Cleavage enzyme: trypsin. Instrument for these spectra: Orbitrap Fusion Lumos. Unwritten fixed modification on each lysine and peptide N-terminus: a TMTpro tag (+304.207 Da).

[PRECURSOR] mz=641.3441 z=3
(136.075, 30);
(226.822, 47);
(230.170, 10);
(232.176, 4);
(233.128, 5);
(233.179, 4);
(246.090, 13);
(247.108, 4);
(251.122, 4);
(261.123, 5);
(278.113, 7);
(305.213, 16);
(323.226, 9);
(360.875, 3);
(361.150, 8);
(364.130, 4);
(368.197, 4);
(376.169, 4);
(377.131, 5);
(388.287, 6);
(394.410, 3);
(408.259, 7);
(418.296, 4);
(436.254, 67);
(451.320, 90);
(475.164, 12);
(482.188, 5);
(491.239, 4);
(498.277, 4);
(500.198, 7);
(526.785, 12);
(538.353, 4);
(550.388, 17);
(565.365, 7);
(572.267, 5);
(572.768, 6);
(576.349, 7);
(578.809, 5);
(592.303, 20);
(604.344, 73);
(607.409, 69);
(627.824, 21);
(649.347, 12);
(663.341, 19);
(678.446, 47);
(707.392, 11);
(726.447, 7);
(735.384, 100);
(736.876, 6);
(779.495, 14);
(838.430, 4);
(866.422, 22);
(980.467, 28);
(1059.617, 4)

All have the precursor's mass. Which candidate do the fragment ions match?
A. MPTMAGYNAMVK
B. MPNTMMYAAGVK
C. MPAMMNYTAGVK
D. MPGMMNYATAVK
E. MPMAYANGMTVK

It is C, MPAMMNYTAGVK. Counting the matched b and y ions gives 3 for A, 5 for B, 10 for C, 3 for D and 4 for E.

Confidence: confident, 99%
Peaks accounted for: Imm-Y (136.075), internal-MN (246.090), internal-NY (278.113), cleaved tag (305.213), internal-MMN (377.131), a1 (408.259), b1 (436.254), y1 (451.320), y2 (550.388), a3 (576.349), b3 (604.344), y3 (607.409), y4 (678.446), a4 (707.392), b4 (735.384), y5 (779.495), a5 (838.430), b5 (866.422), b6 (980.467)